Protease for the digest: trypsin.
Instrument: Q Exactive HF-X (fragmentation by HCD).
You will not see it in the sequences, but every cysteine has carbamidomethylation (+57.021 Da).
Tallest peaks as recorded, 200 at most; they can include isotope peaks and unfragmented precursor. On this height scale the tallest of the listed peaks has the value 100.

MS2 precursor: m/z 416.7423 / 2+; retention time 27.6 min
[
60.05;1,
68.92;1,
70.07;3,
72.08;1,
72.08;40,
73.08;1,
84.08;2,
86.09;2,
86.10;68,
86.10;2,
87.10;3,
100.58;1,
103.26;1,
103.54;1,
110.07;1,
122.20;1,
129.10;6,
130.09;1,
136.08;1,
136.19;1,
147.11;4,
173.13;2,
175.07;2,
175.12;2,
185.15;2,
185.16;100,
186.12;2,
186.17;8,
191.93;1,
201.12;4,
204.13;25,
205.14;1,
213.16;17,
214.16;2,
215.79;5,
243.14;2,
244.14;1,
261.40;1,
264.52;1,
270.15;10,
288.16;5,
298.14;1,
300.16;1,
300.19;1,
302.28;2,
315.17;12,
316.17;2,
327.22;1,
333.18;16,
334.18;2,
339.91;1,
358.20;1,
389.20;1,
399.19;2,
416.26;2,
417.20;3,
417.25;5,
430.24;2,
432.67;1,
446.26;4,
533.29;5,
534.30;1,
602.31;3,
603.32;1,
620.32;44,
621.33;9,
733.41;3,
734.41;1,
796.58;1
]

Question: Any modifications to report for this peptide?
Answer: The answer is no.

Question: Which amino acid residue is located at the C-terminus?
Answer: K, lysine.

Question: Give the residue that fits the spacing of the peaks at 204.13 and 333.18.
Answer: The gap is 129.05, which matches glutamate (E), residue mass 129.04.

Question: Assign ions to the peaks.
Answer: 147.11 -> y(1) | 204.13 -> y(2) | 333.18 -> y(3) | 446.26 -> y(4) | 533.29 -> y(5) | 620.32 -> y(6) | 733.41 -> y(7) | 213.16 -> b(2) | 300.19 -> b(3) | 129.10 -> y(1)-H2O | 130.09 -> y(1)-NH3 | 186.12 -> y(2)-H2O | 315.17 -> y(3)-H2O | 602.31 -> y(6)-H2O | 358.20 -> y(7)-H2O 2+ | 185.16 -> a(2) | 173.13 -> IS-CO internal | 175.07 -> SS internal | 201.12 -> IS internal | 243.14 -> IE internal | 270.15 -> ISS-H2O internal | 288.16 -> ISS internal | 300.16 -> IEG internal | 417.20 -> SSIE internal | 60.05 -> imm(S) | 72.08 -> imm(V) | 84.08 -> imm(K-NH3) | 86.10 -> imm(L/I) | 73.08 -> imm(V) isotope | 87.10 -> imm(L/I) isotope | 186.17 -> a(2) isotope | 205.14 -> y(2) isotope | 214.16 -> b(2) isotope | 244.14 -> IE internal isotope | 316.17 -> y(3)-H2O isotope | 334.18 -> y(3) isotope | 534.30 -> y(5) isotope | 603.32 -> y(6)-H2O isotope | 621.33 -> y(6) isotope

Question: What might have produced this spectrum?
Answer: VISSIEGK
Match probability: 99%